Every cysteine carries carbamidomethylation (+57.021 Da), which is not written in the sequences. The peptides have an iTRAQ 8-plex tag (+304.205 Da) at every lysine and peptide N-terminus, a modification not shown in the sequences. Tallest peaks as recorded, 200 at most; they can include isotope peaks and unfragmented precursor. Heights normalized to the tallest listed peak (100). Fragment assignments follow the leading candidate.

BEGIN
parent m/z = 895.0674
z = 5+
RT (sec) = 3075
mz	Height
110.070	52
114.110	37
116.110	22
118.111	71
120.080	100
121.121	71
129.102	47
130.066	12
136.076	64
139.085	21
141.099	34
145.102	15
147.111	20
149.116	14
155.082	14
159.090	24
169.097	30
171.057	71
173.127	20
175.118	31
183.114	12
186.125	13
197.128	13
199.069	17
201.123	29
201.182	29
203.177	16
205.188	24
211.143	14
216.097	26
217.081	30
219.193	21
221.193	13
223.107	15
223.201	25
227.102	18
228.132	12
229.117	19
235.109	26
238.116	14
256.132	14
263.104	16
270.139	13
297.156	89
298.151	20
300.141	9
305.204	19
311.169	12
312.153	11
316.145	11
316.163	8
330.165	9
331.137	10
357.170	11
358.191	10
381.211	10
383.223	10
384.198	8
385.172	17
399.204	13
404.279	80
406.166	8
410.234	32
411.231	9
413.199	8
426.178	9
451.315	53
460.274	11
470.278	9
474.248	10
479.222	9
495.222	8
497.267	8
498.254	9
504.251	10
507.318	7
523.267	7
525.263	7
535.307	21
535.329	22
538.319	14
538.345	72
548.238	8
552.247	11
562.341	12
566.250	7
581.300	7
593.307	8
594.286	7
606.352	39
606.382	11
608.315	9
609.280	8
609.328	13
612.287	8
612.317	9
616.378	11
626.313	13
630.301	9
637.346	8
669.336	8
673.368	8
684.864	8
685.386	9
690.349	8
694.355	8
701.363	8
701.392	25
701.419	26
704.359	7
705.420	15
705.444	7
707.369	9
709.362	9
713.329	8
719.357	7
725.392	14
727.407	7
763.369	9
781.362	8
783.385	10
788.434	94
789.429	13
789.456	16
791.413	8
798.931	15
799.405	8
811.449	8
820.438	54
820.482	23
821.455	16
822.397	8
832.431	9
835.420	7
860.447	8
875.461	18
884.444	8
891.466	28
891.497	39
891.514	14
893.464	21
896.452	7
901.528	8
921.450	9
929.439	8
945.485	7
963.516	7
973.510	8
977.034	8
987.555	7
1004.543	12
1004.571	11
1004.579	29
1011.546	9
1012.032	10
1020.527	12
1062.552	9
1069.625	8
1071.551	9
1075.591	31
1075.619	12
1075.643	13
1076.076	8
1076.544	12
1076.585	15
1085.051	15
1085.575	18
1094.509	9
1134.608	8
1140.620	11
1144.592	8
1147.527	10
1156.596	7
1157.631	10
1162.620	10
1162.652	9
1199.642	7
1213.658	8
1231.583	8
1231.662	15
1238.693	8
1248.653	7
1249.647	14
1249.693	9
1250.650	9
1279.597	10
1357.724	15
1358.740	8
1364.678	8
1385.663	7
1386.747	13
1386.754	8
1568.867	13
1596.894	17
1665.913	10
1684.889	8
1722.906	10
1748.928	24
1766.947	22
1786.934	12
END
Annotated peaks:
110.070 → imm H
114.110 → reporter
116.110 → reporter
118.111 → reporter
121.121 → reporter
136.076 → imm Y
297.156 → internal PAQ
312.153 → internal SEI-H2O
316.145 → internal SEV
330.165 → internal SEI
385.172 → internal PASE
404.279 → b(1)+
410.234 → internal PAQI
451.315 → y(1)+
497.267 → internal PAQIS
498.254 → internal PASEI
507.318 → a(2)+
535.329 → b(2)+
538.345 → y(2)+
606.352 → b(3)+
626.313 → internal PAQISE
684.864 → b(11)-H2O++
701.419 → y(3)+
705.420 → b(4)+
783.385 → y(11)++
788.434 → y(4)+
798.931 → b(13)++
820.438 → b(5)+
891.466 → p-H2O^5
891.497 → b(6)+
901.528 → y(5)+
977.034 → b(17)++
1004.579 → b(7)+
1011.546 → b(18)-H2O++
1020.527 → b(18)++
1075.619 → b(8)+
1085.051 → b(19)++
1085.575 → y(7)-H2O+
1156.596 → y(30)+++
1162.652 → b(9)+
1231.662 → b(10)-H2O+
1249.647 → b(10)+
1250.650 → b(10)+ isotope
1358.740 → a(11)+
1386.747 → b(11)+
1568.867 → a(13)+
1596.894 → b(13)+
1665.913 → b(14)-H2O+
1684.889 → b(30)++
1766.947 → b(15)-H2O+
What it could be:
1. VMAVDALASSHPLSTPASEINTPAQISEVFDSISYSK: fairly confident, 90%
Modified residues: only the fixed ones | Explained intensity: 39% | Bonds covered: 22 of 36 | Source protein: Aminopeptidase N (ANPEP, P79171) | Species: Felis catus | Order taken from the database: P12-L13, S14-A17, I20-I26, S27-F30, D31-S32

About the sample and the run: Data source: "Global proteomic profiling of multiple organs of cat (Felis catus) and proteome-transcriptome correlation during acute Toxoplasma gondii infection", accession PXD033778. The sample was prepared from Felis catus. Sample conditions: time: 7 days post-infection. Digestion protease: trypsin. Acquisition was done on TripleTOF 5600.